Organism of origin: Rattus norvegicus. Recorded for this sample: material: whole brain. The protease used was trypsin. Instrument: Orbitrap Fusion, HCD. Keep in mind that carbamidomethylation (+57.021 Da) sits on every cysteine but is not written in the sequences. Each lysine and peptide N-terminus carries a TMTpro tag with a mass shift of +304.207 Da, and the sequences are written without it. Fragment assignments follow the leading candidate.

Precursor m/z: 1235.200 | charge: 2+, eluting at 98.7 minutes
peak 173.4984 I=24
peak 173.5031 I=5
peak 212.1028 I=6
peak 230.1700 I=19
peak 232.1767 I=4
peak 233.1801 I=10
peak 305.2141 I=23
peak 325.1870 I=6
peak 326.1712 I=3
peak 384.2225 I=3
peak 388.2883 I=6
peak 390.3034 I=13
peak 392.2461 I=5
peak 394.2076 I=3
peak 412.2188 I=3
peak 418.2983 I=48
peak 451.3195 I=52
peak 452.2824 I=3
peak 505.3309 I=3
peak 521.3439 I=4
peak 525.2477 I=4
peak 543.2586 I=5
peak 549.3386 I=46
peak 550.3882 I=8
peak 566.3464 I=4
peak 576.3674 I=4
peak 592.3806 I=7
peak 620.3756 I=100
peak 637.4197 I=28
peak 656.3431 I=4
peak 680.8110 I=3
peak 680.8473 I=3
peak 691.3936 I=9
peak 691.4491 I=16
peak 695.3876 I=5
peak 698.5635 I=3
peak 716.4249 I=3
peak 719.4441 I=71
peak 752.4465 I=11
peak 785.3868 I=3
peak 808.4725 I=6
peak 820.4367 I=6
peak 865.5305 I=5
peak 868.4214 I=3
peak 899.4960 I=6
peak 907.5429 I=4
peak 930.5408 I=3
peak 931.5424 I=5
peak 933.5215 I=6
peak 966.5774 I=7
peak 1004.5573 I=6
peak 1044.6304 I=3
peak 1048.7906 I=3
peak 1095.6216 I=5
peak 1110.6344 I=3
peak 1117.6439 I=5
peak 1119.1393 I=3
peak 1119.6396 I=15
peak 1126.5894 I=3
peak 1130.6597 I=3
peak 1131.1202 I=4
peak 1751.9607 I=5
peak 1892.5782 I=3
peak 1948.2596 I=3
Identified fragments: 212.10 internal PN, 305.21 intact tag, 325.19 internal PNL, 390.30 a1, 412.22 internal PNLS, 418.30 b1, 451.32 y1, 521.34 a2, 543.26 internal PNLSM, 549.34 b2, 550.39 y2, 592.38 a3, 620.38 b3, 637.42 y3, 656.34 internal PNLSML, 691.45 a4, 719.44 b4, 752.45 y4, 865.53 y5, 930.54 b6, 966.58 y6, 1095.62 y7, 1130.66 b8
Proposed sequence: LMAVPNLSMLETIDSVK
Probability correct: 99%
PTMs: only the fixed ones
Calculated mass: 2468.3879 Da
Bonds covered: 13 of 16
Source protein: Pyridoxal phosphate homeostasis protein (Plpbp, A0ABK0LN13)
Location: 105-121
Stretches of unproven order: P5-N6, L7-S8, M9-L10